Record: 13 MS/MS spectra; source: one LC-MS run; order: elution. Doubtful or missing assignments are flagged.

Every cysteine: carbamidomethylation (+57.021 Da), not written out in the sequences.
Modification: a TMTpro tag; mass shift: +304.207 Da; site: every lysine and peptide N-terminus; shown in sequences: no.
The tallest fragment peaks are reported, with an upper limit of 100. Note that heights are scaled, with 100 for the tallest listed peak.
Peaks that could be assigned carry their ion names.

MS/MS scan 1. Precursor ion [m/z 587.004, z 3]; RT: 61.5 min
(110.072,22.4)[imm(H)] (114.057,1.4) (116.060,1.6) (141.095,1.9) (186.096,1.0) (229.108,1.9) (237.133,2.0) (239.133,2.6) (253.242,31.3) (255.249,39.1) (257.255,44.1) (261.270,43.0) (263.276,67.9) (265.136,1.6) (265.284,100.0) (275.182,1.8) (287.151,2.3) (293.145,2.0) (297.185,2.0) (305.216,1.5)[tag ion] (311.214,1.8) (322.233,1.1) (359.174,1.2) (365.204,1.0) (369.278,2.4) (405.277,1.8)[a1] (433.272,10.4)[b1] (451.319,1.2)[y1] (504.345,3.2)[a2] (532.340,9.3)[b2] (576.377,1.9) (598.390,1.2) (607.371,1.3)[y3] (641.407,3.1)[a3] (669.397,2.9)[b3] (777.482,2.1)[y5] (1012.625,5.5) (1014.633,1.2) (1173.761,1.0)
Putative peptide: QVHPDTGIS(-h2o)SK, probability 20% / QVHPDTGISS(-h2o)K, probability 15%
Observed mass: 1757.990 Da

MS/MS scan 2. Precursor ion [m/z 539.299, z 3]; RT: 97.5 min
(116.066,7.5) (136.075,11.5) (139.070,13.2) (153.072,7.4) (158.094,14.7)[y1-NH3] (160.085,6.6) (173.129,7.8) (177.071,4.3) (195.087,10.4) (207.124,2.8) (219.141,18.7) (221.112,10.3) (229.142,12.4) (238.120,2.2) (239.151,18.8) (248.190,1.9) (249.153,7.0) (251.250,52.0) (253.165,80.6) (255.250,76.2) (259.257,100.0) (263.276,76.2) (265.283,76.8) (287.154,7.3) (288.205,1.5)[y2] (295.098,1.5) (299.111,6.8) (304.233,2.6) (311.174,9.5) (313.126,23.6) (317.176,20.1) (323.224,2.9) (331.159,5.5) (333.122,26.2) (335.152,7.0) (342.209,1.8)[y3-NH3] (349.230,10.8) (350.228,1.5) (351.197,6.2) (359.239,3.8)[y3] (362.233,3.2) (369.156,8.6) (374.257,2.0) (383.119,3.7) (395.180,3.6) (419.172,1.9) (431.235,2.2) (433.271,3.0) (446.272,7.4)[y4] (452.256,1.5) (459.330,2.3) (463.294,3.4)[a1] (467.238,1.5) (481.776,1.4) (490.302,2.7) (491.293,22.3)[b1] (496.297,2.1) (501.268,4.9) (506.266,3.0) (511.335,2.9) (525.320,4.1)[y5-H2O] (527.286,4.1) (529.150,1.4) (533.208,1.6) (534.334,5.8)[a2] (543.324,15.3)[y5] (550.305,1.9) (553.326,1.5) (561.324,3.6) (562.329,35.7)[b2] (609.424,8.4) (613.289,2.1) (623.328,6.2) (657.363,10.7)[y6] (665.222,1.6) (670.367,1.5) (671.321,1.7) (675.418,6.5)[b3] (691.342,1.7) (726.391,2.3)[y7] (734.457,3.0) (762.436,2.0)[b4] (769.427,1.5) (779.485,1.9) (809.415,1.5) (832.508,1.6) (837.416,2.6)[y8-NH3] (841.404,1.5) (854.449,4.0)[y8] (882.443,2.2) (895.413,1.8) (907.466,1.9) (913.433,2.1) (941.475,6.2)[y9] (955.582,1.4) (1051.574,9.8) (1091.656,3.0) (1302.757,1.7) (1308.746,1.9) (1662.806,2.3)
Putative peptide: WALSQS(-h2o)NPSALR, probability 40%
Observed mass: 1614.875 Da

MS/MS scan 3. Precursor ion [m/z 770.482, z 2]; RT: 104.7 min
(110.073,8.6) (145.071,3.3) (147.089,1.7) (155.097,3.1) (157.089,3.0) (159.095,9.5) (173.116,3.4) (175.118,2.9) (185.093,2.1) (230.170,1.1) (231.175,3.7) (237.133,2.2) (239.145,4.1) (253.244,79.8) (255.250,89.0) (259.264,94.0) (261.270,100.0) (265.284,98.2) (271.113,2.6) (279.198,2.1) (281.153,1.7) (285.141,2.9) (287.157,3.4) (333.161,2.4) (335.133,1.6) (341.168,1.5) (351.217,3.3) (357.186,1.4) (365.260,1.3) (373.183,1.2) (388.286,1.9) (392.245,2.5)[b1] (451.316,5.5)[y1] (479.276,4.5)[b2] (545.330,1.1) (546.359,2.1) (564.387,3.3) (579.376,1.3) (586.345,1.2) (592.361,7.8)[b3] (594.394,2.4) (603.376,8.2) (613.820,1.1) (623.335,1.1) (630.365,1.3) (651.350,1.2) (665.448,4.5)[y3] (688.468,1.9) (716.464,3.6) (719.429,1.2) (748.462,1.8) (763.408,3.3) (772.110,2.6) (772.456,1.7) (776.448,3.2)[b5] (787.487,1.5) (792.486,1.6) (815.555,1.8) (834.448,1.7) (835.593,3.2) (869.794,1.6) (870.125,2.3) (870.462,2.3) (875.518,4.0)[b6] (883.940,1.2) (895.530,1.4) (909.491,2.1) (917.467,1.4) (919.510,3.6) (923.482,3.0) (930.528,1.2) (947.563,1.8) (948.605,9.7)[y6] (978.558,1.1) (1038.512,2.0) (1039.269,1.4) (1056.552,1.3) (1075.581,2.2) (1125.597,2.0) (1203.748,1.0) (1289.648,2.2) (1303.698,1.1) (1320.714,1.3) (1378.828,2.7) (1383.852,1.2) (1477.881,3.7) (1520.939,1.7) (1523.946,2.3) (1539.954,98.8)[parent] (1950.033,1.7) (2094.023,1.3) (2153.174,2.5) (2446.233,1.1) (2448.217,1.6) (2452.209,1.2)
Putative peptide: SSLPSVTLK, probability 50%
Observed mass: 1538.949 Da

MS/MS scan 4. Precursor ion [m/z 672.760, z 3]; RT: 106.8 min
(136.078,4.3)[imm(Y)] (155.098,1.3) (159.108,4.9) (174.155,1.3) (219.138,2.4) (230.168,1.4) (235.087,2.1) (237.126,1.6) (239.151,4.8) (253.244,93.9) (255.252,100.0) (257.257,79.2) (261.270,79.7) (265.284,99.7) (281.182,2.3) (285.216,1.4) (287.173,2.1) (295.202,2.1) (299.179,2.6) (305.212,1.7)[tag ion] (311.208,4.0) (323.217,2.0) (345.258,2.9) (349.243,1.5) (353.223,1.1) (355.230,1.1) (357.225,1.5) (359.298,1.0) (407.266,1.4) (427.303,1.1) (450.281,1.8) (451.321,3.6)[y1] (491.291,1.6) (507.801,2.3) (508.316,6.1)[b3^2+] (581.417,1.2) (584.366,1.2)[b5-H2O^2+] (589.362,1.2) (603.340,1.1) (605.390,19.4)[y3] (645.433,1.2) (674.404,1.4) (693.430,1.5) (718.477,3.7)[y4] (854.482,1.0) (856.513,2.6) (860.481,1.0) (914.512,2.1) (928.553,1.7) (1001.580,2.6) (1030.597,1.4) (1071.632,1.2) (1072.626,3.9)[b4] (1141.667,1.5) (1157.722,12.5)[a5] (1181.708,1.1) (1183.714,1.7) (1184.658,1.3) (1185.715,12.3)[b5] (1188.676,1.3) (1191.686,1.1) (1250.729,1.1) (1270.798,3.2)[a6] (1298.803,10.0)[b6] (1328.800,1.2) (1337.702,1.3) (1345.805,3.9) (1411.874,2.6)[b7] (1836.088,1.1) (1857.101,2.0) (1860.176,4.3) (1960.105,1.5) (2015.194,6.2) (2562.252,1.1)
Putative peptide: KYDGIILPGK, probability 75%
Observed mass: 2015.258 Da

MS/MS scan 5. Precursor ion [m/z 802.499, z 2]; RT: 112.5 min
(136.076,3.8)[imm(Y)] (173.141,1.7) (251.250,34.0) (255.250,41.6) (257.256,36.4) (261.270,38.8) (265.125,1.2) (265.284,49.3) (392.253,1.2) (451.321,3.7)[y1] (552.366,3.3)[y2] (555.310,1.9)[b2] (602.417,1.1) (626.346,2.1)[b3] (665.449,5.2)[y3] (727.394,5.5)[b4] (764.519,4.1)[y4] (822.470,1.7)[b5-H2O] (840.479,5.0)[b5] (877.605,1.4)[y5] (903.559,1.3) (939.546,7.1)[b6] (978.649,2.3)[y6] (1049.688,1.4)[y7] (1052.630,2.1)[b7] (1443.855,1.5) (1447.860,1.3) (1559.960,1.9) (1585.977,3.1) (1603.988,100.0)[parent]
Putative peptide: SYATIVLTK, probability 90%
Observed mass: 1602.983 Da
Residues the ladder does not order: S1-Y2

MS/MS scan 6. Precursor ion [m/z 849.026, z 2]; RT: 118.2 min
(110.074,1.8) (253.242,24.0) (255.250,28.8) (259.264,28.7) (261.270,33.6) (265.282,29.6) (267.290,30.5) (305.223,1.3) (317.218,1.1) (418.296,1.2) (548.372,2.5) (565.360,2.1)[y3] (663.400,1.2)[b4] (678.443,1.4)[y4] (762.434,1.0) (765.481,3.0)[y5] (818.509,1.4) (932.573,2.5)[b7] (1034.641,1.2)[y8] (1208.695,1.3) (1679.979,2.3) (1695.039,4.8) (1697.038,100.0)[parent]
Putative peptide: ASSLGLVSLGGK, probability 90%
Observed mass: 1696.037 Da
Residues the ladder does not order: A1-L4, G5-V7, G10-K12

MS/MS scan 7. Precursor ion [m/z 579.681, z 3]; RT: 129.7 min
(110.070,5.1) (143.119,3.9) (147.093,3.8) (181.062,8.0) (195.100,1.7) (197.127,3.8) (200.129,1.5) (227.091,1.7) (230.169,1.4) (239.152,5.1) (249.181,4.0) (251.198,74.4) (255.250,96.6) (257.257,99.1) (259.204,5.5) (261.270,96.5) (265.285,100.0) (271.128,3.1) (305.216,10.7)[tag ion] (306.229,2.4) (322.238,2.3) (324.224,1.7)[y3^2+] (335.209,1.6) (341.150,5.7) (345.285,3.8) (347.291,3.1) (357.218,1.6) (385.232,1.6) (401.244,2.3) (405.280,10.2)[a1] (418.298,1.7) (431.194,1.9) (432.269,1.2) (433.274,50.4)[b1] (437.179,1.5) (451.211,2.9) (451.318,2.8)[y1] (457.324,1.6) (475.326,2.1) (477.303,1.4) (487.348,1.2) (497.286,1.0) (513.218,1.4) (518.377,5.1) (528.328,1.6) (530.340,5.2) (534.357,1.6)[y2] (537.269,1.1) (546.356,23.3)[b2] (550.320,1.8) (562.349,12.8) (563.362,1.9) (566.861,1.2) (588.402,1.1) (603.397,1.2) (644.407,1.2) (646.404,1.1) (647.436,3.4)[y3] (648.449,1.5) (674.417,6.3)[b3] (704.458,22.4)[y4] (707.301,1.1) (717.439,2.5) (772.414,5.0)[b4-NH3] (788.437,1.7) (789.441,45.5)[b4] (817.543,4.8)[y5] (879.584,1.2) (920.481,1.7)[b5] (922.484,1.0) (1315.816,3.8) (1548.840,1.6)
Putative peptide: QIQDMLGLT(-h2o)K, probability 85%
Source protein: Protein transport protein SEC23 (Sec23b, A0A3L7HE66)
Observed mass: 1736.021 Da
Residues the ladder does not order: none

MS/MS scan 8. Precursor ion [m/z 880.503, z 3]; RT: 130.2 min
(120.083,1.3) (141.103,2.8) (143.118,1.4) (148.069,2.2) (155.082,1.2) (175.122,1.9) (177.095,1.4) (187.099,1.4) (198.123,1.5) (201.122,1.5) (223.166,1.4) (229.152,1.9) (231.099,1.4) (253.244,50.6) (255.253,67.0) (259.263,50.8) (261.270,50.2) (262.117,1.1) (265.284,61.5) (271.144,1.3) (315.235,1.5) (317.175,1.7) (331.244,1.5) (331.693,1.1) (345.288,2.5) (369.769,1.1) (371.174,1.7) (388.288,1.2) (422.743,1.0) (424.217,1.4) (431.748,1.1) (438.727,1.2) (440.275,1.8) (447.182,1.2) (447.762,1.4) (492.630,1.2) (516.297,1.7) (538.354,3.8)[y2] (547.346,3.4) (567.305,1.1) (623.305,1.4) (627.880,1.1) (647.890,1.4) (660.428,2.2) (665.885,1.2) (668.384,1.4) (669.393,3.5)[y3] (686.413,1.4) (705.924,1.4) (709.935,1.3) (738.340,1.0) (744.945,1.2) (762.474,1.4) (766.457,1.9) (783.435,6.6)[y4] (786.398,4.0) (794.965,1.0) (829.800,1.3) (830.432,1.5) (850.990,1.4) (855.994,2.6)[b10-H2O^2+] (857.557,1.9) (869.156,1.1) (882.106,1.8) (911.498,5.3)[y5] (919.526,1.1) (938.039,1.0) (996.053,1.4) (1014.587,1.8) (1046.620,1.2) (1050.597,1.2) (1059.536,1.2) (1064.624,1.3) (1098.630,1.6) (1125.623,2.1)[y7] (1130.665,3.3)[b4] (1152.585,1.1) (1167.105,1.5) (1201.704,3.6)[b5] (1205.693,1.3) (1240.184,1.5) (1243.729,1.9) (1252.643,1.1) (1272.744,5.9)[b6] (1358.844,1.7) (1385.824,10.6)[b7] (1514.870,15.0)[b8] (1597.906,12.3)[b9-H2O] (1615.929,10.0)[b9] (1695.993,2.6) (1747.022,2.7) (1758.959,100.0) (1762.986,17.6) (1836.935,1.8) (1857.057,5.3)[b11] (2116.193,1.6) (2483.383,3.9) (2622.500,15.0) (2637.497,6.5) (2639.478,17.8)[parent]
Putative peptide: KTYEAALETIQNMSK, probability 90%
Observed mass: 2638.487 Da
Residues the ladder does not order: K1-E4, S14-K15

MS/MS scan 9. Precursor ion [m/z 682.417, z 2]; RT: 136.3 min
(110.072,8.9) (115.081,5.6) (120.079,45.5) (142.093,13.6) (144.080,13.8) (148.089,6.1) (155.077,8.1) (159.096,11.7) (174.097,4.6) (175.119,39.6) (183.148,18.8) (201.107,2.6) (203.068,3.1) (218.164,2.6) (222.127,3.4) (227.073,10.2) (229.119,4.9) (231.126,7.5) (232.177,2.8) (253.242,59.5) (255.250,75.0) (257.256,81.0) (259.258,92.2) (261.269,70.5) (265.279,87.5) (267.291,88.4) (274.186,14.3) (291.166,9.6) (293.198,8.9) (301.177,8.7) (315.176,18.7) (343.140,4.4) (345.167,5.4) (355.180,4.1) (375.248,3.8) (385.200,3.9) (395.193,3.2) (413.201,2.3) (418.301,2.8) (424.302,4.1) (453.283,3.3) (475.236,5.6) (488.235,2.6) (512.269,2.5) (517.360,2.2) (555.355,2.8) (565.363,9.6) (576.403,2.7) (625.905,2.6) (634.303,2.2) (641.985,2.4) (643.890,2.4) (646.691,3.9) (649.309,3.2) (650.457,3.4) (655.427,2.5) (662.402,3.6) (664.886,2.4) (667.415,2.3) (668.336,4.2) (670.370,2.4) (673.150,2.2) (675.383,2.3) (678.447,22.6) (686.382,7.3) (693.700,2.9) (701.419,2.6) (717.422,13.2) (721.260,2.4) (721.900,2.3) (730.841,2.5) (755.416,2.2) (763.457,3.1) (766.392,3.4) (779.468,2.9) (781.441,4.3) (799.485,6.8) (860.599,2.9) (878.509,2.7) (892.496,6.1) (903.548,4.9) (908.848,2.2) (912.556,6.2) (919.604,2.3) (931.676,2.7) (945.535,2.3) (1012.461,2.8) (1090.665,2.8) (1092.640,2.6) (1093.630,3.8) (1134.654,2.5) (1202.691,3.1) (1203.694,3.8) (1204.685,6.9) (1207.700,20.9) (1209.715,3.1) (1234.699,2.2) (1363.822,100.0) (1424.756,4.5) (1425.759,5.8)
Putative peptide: unknown
Observed mass: 1362.819 Da

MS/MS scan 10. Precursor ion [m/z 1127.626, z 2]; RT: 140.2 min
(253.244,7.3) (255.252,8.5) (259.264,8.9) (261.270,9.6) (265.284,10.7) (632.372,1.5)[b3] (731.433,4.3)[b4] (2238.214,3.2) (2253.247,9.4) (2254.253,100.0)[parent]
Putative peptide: NNVVPVFDNLMQQK, probability 60%
Observed mass: 2253.237 Da

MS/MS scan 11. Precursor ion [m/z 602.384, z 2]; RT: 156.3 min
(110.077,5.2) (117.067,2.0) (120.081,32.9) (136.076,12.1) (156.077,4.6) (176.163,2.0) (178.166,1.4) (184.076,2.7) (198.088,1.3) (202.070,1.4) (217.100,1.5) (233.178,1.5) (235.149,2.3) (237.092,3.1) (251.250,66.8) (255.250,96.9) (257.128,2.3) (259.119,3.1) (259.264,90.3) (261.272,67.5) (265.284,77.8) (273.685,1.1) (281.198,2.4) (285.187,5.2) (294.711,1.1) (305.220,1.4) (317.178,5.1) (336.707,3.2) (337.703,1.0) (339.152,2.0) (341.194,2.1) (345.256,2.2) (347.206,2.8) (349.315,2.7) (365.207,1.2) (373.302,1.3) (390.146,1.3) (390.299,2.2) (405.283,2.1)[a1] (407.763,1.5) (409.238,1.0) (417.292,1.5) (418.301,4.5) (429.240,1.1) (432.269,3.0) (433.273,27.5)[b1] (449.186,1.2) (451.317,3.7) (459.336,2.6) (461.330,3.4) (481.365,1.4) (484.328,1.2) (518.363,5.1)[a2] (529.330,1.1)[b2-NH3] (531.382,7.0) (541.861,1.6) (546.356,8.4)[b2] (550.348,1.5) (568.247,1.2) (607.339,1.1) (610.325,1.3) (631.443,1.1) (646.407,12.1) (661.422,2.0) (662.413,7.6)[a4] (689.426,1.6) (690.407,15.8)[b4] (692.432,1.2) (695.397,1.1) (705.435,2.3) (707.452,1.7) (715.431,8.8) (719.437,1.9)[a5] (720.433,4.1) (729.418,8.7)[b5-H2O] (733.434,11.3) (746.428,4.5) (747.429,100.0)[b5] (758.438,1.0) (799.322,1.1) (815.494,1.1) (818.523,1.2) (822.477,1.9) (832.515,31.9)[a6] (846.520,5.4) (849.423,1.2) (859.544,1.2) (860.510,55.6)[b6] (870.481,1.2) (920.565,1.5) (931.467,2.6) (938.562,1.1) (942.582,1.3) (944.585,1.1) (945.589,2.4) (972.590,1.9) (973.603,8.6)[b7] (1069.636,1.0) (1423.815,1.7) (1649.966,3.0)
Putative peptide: QLGSGLLLV, probability 95%
Observed mass: 1202.753 Da
Residues the ladder does not order: G3-S4, L8-V9

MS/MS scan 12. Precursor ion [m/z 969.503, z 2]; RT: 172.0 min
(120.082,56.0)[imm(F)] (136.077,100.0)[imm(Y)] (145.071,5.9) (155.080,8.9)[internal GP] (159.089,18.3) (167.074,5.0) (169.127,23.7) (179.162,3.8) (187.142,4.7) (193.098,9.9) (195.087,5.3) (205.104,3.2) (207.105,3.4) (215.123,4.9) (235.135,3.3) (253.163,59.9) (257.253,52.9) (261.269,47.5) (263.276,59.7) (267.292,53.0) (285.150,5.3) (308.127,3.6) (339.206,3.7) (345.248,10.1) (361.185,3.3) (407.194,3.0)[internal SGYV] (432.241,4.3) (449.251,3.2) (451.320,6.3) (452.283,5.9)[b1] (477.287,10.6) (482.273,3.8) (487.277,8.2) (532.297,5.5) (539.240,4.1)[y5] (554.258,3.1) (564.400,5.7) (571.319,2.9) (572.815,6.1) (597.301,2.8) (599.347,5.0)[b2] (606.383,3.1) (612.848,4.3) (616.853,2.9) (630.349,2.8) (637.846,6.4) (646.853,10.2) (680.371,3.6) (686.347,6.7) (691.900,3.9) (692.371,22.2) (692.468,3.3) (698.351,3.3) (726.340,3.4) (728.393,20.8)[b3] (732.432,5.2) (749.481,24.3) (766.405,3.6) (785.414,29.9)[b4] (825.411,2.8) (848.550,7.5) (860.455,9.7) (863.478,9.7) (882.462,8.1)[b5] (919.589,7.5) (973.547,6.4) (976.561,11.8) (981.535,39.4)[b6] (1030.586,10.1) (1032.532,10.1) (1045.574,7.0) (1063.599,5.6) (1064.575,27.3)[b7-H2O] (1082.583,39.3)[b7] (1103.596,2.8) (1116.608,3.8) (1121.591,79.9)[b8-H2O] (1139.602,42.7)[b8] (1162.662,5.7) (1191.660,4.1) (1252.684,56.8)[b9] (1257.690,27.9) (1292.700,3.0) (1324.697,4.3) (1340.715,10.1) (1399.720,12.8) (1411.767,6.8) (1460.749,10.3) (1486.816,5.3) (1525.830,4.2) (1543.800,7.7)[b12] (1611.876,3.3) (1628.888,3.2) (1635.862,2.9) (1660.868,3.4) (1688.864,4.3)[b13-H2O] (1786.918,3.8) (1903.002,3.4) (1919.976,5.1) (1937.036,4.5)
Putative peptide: FFEGPVTGIFSGYVN, probability 99%
Source protein: Exportin-2 (Cse1l, G3HES3)
Observed mass: 1936.991 Da
Residues the ladder does not order: S11-G12, Y13-N15

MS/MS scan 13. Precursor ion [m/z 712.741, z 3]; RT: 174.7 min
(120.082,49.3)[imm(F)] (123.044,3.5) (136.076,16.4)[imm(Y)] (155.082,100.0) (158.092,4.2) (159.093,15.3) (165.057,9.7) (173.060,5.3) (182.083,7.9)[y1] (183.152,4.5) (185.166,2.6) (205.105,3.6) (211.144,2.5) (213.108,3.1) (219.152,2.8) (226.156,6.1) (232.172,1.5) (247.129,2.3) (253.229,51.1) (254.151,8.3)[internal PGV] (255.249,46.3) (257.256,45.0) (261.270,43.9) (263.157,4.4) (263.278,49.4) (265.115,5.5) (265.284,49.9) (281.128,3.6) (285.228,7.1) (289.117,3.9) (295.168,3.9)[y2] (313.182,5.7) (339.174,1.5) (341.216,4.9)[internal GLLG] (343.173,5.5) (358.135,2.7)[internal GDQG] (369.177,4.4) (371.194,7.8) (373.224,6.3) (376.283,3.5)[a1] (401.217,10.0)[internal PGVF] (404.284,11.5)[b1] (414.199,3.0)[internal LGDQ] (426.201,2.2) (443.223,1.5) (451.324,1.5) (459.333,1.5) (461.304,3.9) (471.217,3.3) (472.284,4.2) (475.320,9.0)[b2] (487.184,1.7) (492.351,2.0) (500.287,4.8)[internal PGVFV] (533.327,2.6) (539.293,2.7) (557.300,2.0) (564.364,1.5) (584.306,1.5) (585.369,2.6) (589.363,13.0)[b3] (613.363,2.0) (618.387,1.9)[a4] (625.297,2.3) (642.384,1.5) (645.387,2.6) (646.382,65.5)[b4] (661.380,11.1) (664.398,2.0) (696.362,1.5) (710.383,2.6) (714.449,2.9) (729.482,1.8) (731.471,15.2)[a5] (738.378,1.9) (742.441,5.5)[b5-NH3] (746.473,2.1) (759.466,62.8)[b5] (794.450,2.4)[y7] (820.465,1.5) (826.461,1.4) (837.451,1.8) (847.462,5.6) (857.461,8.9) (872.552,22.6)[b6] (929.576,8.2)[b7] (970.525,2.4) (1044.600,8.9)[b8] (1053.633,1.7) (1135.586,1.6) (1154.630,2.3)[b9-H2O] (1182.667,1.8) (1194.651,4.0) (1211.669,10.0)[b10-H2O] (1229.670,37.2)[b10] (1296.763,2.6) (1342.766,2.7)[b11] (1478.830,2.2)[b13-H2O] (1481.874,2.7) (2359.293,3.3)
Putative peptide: VANGLLGDQGLPGVFVLY, probability 99%
Source protein: Endoplasmic reticulum-Golgi intermediate compartment protein (Ergic3, G3HAQ9)
Observed mass: 2135.201 Da
Residues the ladder does not order: Q9-G10, P12-V16

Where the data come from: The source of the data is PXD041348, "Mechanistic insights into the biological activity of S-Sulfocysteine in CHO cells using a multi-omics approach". The sample derives from Cricetulus griseus. Protein cleavage by trypsin. Instrument = timsTOF Pro.